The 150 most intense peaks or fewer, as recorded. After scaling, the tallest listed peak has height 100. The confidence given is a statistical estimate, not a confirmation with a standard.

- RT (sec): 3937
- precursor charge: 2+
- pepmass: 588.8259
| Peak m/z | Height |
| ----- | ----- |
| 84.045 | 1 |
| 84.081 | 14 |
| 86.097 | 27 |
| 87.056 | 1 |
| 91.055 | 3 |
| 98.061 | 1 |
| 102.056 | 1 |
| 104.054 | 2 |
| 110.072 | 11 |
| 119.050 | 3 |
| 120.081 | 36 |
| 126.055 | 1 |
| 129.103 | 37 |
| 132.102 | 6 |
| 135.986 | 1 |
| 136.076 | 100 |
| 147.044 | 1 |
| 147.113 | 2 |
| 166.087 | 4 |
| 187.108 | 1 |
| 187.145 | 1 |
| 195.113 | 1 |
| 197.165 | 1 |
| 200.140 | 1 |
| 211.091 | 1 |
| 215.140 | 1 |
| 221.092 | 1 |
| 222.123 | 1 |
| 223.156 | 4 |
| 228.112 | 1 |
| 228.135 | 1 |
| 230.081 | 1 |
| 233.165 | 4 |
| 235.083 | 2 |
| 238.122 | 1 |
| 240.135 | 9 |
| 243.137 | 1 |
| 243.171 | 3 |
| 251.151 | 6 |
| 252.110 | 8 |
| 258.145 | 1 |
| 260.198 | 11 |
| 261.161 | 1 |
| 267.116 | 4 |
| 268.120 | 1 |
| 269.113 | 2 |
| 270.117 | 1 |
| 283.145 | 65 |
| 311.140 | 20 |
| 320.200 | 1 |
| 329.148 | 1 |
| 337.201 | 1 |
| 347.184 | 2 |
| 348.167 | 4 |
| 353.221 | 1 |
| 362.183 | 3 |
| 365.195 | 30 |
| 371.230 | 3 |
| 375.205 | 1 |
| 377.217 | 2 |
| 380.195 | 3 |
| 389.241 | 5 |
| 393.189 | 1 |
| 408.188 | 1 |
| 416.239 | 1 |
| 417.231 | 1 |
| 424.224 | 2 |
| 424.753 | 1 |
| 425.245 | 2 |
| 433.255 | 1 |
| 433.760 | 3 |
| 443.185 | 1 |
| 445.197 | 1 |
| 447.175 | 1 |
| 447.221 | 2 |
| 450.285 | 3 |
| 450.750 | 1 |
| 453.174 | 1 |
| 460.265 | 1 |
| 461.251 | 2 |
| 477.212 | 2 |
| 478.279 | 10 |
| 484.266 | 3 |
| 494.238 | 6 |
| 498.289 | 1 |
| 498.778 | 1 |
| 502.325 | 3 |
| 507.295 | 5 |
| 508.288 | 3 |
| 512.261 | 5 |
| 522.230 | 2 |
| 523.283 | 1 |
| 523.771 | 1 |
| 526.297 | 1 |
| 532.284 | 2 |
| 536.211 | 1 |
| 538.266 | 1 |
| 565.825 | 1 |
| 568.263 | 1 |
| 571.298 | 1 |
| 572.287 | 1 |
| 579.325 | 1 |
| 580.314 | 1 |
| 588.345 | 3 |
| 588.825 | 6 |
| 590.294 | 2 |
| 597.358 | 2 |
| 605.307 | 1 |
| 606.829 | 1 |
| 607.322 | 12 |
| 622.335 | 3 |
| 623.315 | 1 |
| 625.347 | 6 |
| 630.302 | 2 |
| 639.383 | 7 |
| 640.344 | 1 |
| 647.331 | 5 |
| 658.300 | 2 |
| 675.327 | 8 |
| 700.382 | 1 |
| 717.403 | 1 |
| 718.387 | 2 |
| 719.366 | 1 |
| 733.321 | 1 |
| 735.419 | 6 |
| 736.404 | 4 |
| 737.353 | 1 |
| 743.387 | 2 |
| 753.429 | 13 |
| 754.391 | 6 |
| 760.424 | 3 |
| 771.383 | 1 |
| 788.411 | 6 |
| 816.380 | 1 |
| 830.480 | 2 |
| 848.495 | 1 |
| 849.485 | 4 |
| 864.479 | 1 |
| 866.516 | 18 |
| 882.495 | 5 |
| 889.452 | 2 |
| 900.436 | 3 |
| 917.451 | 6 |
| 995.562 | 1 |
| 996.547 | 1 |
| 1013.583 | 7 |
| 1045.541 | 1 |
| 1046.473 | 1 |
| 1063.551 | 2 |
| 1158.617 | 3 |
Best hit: YFLNHIEKI
Match confidence: high, 99%
Alternatives: none close
Mods: none
Theoretical neutral mass: 1175.6339 Da
Error: +2.8 ppm
Matched intensity: 74%
Cleavages seen: 8 of 8
From protein: WW domain-containing transcription regulator protein 1 (WWTR1, Q9GZV5)
Order not shown by the fragments: none
Peak identities:
132.102	y1
260.198	y2
389.241	y3
502.325	y4
639.383	y5
753.429	y6
377.217	y6²⁺
866.516	y7
433.760	y7²⁺
1013.583	y8
507.295	y8²⁺
311.140	b2
424.224	b3
538.266	b4
675.327	b5
788.411	b6
917.451	b7
1045.541	b8
523.283	b8²⁺
243.171	y2-NH3
371.230	y3-H2O
735.419	y6-H2O
736.404	y6-NH3
848.495	y7-H2O
849.485	y7-NH3
424.753	y7-H2O²⁺
425.245	y7-NH3²⁺
995.562	y8-H2O
996.547	y8-NH3
498.289	y8-H2O²⁺
498.778	y8-NH3²⁺
658.300	b5-NH3
771.383	b6-NH3
900.436	b7-NH3
283.145	a2
647.331	a5
580.314	prec-NH3²⁺
588.825	prec²⁺
200.140	LN-CO internal
215.140	IE-CO internal
223.156	HI-CO internal
228.135	LN internal
233.165	FL-CO internal
240.135	EK-H2O internal
243.137	IE internal
251.151	HI internal
252.110	NH internal
258.145	EK internal
261.161	FL internal
362.183	HIE-H2O internal
365.195	LNH internal
375.205	FLN internal
380.195	HIE internal
478.279	LNHI internal
494.238	NHIE internal
508.288	HIEK internal
512.261	FLNH internal
84.045	immonium E-H2O
84.081	immonium K-NH3
86.097	immonium L/I
87.056	immonium N
102.056	immonium E
110.072	immonium H
120.081	immonium F
136.076	immonium Y

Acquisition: Taxon: Homo sapiens. Sample details: extract: MHC class I immunoprecipitated peptides. Protease: none. The experiment used orbitrap as its mass spectrometer.